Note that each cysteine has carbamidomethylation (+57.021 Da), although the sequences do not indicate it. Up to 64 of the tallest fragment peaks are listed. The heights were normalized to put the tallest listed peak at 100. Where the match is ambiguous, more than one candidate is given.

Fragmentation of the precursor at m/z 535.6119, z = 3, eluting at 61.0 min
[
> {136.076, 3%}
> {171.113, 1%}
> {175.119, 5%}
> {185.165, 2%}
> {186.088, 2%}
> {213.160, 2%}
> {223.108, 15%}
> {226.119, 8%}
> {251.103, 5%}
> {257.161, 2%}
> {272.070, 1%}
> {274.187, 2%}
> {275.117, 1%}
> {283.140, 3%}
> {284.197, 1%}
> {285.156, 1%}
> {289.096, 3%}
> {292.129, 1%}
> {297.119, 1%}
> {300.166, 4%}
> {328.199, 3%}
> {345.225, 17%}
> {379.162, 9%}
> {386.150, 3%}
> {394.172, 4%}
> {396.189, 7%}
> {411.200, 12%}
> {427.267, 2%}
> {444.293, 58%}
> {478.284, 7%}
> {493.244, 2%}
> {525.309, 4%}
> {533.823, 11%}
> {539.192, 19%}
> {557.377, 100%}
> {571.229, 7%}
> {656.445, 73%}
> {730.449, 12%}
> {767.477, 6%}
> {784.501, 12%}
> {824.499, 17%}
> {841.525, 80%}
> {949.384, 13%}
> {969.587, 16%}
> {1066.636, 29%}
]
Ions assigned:
y1 175.119
y2 274.187
y3 345.225
y4 444.293
y5 557.377
y6 656.445
y7 784.501
y8 841.525
y9 969.587
y10 1066.636
y10(2+) 533.823
b2 251.103
b3 379.162
b4 539.192
b8 949.384
y2-NH3 257.161
y3-NH3 328.199
y4-NH3 427.267
y7-NH3 767.477
y8-NH3 824.499
y10-NH3(2+) 525.309
a2 223.108
internal VA 171.113
internal VI-CO 185.165
internal QG 186.088
internal VI 213.160
internal PQ 226.119
internal PQG 283.140
internal IVA 284.197
internal GQV 285.156
internal QC 289.096
internal YQ 292.129
internal QCP 386.150
internal PQGQ 411.200
Imm-Y 136.076
Best match: SYQCPQGQVIVAVR (prob. 99%)
Chemical formula: C69H113N21O21S
Calculated mass: 1603.8141 Da
Error: -0.1 ppm
Intensity explained: 92%
Organism: Homo sapiens
Measured neutral mass: 1603.814 Da
Specificity: one end was not made by the enzyme

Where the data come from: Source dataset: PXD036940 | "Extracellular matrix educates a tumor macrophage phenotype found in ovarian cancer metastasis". Species: Homo sapiens. Experimental condition: clinical group: ovarian cancer metastasis; extract: ECM enrichment, urea solubilization, trypsin digest. The proteins were cleaved with trypsin. Instrument: Q Exactive.